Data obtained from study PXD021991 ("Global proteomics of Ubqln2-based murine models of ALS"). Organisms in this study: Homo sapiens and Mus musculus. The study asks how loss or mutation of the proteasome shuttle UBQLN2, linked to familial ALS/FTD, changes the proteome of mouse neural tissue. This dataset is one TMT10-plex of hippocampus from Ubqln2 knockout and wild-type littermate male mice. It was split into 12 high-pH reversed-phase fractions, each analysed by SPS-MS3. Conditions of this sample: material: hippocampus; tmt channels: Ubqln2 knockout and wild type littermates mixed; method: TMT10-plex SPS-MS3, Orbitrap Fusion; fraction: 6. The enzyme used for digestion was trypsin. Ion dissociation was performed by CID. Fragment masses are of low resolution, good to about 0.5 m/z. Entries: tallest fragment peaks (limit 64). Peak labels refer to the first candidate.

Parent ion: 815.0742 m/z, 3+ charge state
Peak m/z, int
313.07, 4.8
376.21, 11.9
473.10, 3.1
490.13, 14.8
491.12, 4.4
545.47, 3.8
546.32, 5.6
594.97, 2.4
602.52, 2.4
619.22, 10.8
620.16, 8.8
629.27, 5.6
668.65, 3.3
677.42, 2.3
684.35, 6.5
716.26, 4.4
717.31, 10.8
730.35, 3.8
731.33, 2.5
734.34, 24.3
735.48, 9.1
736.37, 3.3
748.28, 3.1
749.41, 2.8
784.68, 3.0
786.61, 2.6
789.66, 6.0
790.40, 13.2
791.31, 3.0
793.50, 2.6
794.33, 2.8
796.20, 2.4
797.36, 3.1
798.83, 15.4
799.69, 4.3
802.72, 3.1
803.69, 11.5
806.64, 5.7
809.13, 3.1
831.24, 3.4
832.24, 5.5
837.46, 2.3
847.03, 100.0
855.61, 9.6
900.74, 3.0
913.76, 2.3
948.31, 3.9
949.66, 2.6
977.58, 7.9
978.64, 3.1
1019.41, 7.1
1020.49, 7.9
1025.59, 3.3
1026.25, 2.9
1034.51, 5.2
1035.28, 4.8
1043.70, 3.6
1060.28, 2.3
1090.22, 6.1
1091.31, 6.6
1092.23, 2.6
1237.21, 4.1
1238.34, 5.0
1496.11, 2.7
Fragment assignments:
m/z 376.21: y1
m/z 490.13: y2
m/z 619.22: y3
m/z 734.34: y4
m/z 677.42: y9++
m/z 629.27: b4
m/z 730.35: b5
m/z 831.24: b6
m/z 1019.41: b8
m/z 748.28: b12++
m/z 798.83: b13++
m/z 855.61: b14++
m/z 1034.51: b17++
m/z 716.26: y4-H2O
m/z 717.31: y4-NH3
m/z 491.12: y2 iso1
m/z 735.48: y4 iso1
Suggested sequence: [+229.1629]-AQEATTGMAFEETIDENK[+229.1629]
Estimated confidence: 99%
Modifications: a TMT 6/10/11-plex tag on the N-terminus and a TMT 6/10/11-plex tag on K18 | Elemental formula: C98[13C]8H169N23[15N]2O38S | Calculated monoisotopic mass: 2442.1990 Da | Matched intensity: 33% | Cleavages seen: 11 of 17 | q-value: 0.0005 | Protein's organism: Mus musculus | Order not shown by the fragments: A1-A4, G7-M8, F10-E12